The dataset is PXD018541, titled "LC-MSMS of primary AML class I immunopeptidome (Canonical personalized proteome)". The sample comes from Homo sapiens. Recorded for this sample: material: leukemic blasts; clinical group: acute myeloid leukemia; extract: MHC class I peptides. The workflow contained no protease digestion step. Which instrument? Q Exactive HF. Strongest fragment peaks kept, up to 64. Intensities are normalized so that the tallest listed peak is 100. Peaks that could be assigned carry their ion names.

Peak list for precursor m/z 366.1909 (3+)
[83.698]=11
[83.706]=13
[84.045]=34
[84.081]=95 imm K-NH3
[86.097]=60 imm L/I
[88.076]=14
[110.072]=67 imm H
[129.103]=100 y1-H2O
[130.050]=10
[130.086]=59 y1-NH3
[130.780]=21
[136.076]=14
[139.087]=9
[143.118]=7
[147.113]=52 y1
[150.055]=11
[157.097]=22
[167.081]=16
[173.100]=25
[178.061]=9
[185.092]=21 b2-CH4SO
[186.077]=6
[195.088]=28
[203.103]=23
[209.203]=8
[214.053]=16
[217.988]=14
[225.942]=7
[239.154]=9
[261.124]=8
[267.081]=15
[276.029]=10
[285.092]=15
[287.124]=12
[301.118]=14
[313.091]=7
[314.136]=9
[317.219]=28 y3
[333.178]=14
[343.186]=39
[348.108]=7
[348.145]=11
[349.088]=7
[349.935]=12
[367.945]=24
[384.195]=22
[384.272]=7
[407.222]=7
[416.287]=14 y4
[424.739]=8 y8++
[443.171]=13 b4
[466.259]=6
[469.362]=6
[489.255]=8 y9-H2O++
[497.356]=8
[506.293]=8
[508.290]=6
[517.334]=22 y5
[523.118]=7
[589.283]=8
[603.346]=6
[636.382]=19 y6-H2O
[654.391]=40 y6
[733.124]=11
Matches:
* TM(+15.99)GHHTVGLK | 99%
PTMs: oxidation on M2 | Intensity explained: 49% | Bonds covered: 6 of 9 | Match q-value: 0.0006 | Organism: Homo sapiens | Observed mass: 1095.551 Da